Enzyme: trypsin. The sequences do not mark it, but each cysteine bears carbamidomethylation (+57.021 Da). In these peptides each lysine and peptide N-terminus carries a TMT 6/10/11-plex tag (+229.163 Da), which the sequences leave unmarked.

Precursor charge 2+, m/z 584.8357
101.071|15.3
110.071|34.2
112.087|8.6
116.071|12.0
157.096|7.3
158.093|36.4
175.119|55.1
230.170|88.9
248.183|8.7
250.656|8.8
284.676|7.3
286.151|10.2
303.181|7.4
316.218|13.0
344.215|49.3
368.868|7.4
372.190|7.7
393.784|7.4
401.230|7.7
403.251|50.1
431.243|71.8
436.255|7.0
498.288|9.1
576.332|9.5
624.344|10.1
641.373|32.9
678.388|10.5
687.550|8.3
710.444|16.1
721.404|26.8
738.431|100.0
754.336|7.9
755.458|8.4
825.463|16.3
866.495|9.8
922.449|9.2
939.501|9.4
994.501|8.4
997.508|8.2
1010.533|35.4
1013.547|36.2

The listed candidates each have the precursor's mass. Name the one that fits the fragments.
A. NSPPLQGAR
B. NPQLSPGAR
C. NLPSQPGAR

The peptide is NSPPLQGAR (A).

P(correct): 99%
Peak labels: 101.071 (imm(Q)); 112.087 (imm(R-NH3)); 158.093 (y1-NH3); 175.119 (y1); 230.170 (intact tag); 286.151 (y3-NH3); 303.181 (y3); 316.218 (a1); 344.215 (b1); 403.251 (a2); 431.243 (b2); 436.255 (internal-PPLQ); 576.332 (prec-NH3^2); 624.344 (y6-NH3); 641.373 (y6); 710.444 (a5); 721.404 (b5-NH3); 738.431 (b5); 825.463 (y8); 866.495 (b6)